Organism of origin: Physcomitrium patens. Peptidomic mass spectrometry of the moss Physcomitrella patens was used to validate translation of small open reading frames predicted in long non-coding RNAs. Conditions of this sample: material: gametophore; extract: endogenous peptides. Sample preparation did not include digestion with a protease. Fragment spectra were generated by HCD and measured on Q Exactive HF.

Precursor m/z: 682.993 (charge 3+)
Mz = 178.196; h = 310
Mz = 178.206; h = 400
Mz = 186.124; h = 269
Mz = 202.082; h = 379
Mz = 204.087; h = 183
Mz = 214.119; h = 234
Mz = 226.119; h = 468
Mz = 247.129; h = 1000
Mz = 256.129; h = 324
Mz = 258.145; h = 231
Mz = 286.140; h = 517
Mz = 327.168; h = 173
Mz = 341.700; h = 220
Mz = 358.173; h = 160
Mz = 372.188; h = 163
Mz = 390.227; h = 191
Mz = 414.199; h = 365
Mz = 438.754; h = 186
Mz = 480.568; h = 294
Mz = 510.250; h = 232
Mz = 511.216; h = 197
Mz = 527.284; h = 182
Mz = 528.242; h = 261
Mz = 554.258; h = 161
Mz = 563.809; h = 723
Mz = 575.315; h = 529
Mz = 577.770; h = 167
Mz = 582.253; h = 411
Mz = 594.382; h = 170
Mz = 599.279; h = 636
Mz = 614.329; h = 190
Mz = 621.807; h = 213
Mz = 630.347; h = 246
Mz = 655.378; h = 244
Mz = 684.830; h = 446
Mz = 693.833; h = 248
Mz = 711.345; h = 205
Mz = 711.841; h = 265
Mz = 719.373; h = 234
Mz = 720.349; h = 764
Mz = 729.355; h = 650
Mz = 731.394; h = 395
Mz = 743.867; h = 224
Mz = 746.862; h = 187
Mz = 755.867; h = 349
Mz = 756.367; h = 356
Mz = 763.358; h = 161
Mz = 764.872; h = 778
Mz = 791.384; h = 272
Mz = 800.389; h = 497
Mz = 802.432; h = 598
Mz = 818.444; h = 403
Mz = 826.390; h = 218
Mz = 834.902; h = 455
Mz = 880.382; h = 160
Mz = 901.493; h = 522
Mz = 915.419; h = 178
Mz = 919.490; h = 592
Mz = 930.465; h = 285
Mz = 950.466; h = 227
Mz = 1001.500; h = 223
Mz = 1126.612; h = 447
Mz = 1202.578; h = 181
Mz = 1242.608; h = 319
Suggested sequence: DGLQNAGSTAKQAGSAAASNVE 99%
Elemental formula: C81H135N27O35 | Monoisotopic mass: 2045.9614 Da | Explained intensity: 49% | Backbone bonds with an ion: 12 of 21 | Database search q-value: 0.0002 | Source protein: Uncharacterized protein (LOC112272658, A0A2K1IX92) | Residues: 129-150 | Taxon: Physcomitrium patens
Assignments: {"int(NV-CO)": 186.124, "int(SN)": 202.082, "int(NV)": 214.119, "y2": 247.129, "a3": 258.145, "b3": 286.140, "int(ASNV)": 372.188, "b4": 414.199, "b5-NH3": 511.216, "b5": 528.242, "b6-NH3": 582.253, "b6": 599.279, "b13++": 621.807, "b15-H2O++": 684.830, "b15++": 693.833, "b16-H2O++": 720.349, "b16++": 729.355, "b17-H2O++": 755.867, "b17-H2O++ isotope": 756.367, "b17++": 764.872, "b18-H2O++": 791.384, "b18++": 800.389, "b19-H2O++": 834.902, "b10": 915.419, "b21++": 950.466, "b13": 1242.608}
Likely co-fragmented peptide: YTKPASAVTPQVATGPKSLE (3+), giving y6 630.347, b7 719.373, y7 731.394, y8 802.432, b8 818.444, b9 919.490, y11 1126.612